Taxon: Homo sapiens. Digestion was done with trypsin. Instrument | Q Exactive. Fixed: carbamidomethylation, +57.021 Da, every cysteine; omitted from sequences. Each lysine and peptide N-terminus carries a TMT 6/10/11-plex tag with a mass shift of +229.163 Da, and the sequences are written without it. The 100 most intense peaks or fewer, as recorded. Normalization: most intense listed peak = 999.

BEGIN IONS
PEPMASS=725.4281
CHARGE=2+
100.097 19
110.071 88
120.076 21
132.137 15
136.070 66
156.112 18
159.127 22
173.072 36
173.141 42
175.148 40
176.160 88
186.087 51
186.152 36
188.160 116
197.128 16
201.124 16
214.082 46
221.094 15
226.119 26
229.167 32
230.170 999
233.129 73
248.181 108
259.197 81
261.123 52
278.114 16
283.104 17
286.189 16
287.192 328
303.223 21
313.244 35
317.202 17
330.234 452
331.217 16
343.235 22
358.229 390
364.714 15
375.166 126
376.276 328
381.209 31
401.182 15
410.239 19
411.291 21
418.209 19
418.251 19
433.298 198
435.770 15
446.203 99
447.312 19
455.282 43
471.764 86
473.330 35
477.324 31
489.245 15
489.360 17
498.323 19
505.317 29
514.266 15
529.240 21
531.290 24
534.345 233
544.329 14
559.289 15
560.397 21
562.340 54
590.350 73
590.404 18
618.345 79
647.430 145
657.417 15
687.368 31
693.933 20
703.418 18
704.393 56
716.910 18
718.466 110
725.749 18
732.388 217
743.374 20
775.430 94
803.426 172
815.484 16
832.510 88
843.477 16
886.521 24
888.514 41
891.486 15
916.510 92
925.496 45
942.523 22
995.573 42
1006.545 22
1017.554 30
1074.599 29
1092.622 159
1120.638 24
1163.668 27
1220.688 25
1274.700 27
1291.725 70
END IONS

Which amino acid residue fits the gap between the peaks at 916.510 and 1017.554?
A residue mass of 101.048, that of threonine (T), matches the observed gap of 101.044.

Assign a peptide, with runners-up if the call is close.
GAPYNALTGK
P(correct): 0.99
Also possible: none found

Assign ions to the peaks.
ion	m/z
y1	376.276
y2	433.298
y3	534.345
y4	647.430
y5	718.466
y6	832.510
y7	995.573
y8	1092.622
y9	1163.668
b1	287.192
b2	358.229
b3	455.282
b4	618.345
b5	732.388
b6	803.426
b7	916.510
b8	1017.554
y6-NH3	815.484
a1	259.197
a2	330.234
a4	590.350
a5	704.393
a6	775.430
a7	888.514
precursor-NH3 2+	716.910
internal NA	186.087
internal PY-CO	233.129
internal PY	261.123
internal YN	278.114
internal PYN	375.166
internal APYN	446.203
internal PYNAL	559.289
whole tag	230.170